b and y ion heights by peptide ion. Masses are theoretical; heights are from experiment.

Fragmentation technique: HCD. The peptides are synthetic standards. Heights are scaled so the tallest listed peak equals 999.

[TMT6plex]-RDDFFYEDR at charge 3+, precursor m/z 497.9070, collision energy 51
(175.119, 849) [y1]
(193.639, 250) [b1++]
(251.153, 400) [b2++]
(290.146, 280) [y2]
(308.666, 999) [b3++]
(382.200, 40) [b4++]
(386.271, 50) [b1]
(419.188, 100) [y3]
(455.735, 20) [b5++]
(501.298, 40) [b2]
(582.252, 110) [y4]
(616.325, 160) [b3]
(729.320, 30) [y5]
(763.394, 30) [b4]
(876.389, 20) [y6]

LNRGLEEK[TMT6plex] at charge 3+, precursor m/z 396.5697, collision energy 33
(192.621, 20) [b3++]
(221.132, 20) [b4++]
(228.134, 20) [b2]
(376.276, 789) [y1]
(384.235, 40) [b3]
(441.257, 220) [b4]
(480.787, 140) [y6++]
(505.318, 629) [y2]
(537.809, 999) [y7++]
(554.341, 290) [b5]
(634.361, 210) [y3]
(683.383, 150) [b6]
(804.466, 40) [y5]

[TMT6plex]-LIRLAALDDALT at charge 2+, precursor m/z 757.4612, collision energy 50
(120.066, 145) [y1]
(233.150, 64) [y2]
(343.254, 999) [b1]
(434.303, 193) [b6++]
(456.338, 612) [b2]
(490.845, 97) [b7++]
(548.358, 677) [b8++]
(605.871, 467) [b9++]
(612.439, 177) [b3]
(796.561, 129) [b5]
(867.598, 258) [b6]
(980.682, 81) [b7]
(1095.709, 274) [b8]
(1210.736, 338) [b9]

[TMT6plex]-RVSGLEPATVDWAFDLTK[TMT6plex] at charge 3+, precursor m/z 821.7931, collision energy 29
(371.742, 10) [b5++]
(376.276, 240) [y1]
(436.264, 120) [b6++]
(477.323, 350) [y2]
(484.790, 70) [b7++]
(520.309, 110) [b8++]
(570.832, 200) [b9++]
(590.407, 310) [y3]
(620.367, 100) [b10++]
(629.393, 20) [b4]
(677.880, 999) [b11++]
(705.434, 380) [y4]
(712.885, 10) [y10++]
(770.920, 240) [b12++]
(796.930, 20) [y12++]
(806.438, 380) [b13++]
(852.503, 539) [y5]
(871.520, 180) [b6]
(879.972, 70) [b14++]
(923.540, 330) [y6]
(937.486, 230) [b15++]
(994.028, 50) [b16++]
(1039.610, 50) [b8]
(1044.552, 20) [b17++]
(1109.619, 160) [y7]
(1140.657, 50) [b9]
(1224.646, 140) [y8]
(1239.726, 40) [b10]
(1323.715, 30) [y9]
(1354.753, 220) [b11]
(1424.762, 10) [y10]
(1540.832, 20) [b12]
(1592.852, 20) [y12]
(1611.869, 30) [b13]

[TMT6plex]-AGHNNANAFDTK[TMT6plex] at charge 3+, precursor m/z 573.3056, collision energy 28
(305.169, 160) [b4++]
(362.190, 509) [b5++]
(376.276, 110) [y1]
(397.709, 559) [b6++]
(454.730, 789) [b7++]
(477.323, 380) [y2]
(490.249, 999) [b8++]
(495.288, 140) [b3]
(563.783, 130) [b9++]
(592.350, 649) [y3]
(621.297, 110) [b10++]
(739.419, 579) [y4]
(794.411, 40) [b6]
(810.456, 230) [y5]
(908.454, 50) [b7]
(924.499, 270) [y6]
(995.536, 40) [y7]

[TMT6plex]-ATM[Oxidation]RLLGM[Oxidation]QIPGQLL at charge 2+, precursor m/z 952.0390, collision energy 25
(245.186, 32) [y2]
(301.207, 63) [b1]
(402.255, 16) [b2]
(527.319, 999) [y5]
(632.341, 63) [b9++]
(640.403, 63) [y6]
(688.883, 380) [b10++]
(705.392, 32) [b4]
(737.410, 48) [b11++]
(765.920, 63) [b12++]
(818.476, 16) [b5]
(829.950, 539) [b13++]
(886.492, 491) [b14++]
(931.560, 95) [b6]
(972.518, 16) [y9]
(1135.616, 16) [b8]
(1263.675, 16) [b9]
(1376.759, 365) [b10]